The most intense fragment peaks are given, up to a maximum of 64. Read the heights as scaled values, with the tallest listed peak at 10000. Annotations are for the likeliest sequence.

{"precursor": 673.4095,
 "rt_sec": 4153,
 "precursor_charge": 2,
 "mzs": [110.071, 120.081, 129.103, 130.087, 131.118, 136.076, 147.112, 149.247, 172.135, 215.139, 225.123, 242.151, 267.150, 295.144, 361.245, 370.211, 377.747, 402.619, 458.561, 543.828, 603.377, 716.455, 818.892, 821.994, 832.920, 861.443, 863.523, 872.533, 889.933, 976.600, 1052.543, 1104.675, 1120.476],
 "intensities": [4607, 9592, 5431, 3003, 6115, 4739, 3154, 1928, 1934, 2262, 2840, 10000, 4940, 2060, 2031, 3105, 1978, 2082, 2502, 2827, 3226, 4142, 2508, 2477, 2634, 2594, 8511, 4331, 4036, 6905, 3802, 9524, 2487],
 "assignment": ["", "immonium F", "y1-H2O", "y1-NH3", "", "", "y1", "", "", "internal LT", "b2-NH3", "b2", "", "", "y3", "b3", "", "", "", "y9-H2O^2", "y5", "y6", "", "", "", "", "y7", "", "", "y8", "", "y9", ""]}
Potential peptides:
1. LQQIFIELTLK (about even)
2. LQQLFIELTLK (about even)
Leucine and isoleucine cannot be told apart here.
Neutral mass: 1344.804 Da

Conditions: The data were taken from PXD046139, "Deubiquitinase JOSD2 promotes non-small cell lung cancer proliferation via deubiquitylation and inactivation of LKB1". The sample is from Homo sapiens. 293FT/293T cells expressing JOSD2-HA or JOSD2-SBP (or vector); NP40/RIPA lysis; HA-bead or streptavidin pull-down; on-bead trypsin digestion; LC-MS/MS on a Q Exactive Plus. Conditions of this sample: material: cell lysate affinity pull-down. The sample was digested using trypsin. Mass spectrometer Q Exactive Plus, fragmentation HCD.